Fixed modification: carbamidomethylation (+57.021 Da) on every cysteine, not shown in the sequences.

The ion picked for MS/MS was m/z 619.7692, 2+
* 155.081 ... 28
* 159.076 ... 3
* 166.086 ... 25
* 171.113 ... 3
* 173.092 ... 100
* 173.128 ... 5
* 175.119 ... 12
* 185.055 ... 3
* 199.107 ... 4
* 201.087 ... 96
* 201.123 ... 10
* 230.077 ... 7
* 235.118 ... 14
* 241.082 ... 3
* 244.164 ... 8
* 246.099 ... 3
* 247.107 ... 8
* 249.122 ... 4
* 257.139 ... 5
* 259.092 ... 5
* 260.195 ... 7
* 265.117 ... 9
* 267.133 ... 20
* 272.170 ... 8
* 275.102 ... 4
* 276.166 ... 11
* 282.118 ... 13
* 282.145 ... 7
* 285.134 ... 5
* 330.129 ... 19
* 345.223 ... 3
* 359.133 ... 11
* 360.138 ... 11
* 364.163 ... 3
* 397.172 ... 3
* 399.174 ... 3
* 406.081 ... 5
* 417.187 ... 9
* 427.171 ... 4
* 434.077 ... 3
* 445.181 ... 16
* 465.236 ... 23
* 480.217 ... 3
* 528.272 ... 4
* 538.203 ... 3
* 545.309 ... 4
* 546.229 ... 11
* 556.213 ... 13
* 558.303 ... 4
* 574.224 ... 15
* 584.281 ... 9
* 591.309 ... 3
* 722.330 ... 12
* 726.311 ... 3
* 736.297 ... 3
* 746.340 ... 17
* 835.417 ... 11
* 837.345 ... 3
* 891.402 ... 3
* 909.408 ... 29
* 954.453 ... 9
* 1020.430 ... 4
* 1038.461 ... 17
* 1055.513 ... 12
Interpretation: AEEYGSHPTTF (99%)
Elemental formula: C55H75N13O20 | Mass error: -1.0 ppm | Explained intensity: 55% | Bonds covered: 6 of 10 | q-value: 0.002 | Source protein: Isocitrate dehydrogenase [NADP] (icd, Q5LKR6) | Position in protein: 417-427 | Organism: Ruegeria pomeroyi | Termini: one end was not made by the enzyme | Stretches of unproven order: A1-E2, G5-H7, P8-T9
Peak labels: {"y1 +F": 166.086, "y2 +T": 267.133, "y4 +PT": 465.236, "y7 +GSH": 746.340, "y8 +Y": 909.408, "b2 +AE": 201.087, "b3 +E": 330.129, "y2-H2O": 249.122, "y5-H2O": 584.281, "y8-H2O": 891.402, "a2": 173.092, "int. PT-CO": 171.113, "int. PT": 199.107, "int. HP": 235.118, "int. EE-H2O": 241.082, "int. EE": 259.092, "int. GSH": 282.118, "int. YGSH": 445.181}

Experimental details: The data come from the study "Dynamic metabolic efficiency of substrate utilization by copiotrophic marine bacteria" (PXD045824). The study covers Alteromonas macleodii and Ruegeria pomeroyi DSS-3. The sample: strain: DSS-3; material: cells; medium: acetate. For digestion, trypsin was used. For these measurements the instrument was Orbitrap Fusion.